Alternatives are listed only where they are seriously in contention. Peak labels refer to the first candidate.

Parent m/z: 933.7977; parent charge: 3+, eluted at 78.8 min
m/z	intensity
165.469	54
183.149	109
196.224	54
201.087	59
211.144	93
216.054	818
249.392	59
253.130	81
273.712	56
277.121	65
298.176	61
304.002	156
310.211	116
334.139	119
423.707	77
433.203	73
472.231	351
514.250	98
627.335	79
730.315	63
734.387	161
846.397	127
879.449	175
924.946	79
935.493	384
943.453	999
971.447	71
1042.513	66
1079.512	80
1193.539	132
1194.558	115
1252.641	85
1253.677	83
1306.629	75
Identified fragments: y9 (943.453), y9^2+ (472.231), y9-64 (879.449), y8 (846.397), int. PIV (310.211), b5 (514.250), y12 (1252.641), y5^2+ (253.130), b6 (627.335), y8^2+ (423.707), b9-18 (971.447), y10 (1042.513), int. SPI (298.176), b2 (201.087)
Interpretation: EAEALLQSM[Oxidation]GLTAESPIVPPPM[Oxidation]SPSSK
P(correct): 90%
PTMs: oxidation on M9 and oxidation on M22 | Molecular formula: C120H199N29O43S2 | Calculated monoisotopic mass: 2798.3718 Da | Precursor error: -0.2 ppm | Bond coverage: 8 of 26 | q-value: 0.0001 | Protein: Cytoplasmic dynein 1 intermediate chain 2 (DYNC1I2, Q0III3) | Neutral mass: 2798.371 Da
Probably mixed in: FEGVELNTDEPPM[Oxidation]VFK (2+), giving b3 (334.139), y6 (734.387), y9 (1079.512), y11 (1306.629)

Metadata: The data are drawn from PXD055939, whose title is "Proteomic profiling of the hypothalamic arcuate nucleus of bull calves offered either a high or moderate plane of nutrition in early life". Organism of origin: Bos taurus. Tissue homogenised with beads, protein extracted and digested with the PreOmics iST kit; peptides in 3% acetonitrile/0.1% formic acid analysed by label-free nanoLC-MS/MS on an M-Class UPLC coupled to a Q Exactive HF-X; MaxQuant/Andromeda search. Sample details: material: hypothalamic arcuate nucleus. Digested with trypsin. The fragments were produced by HCD.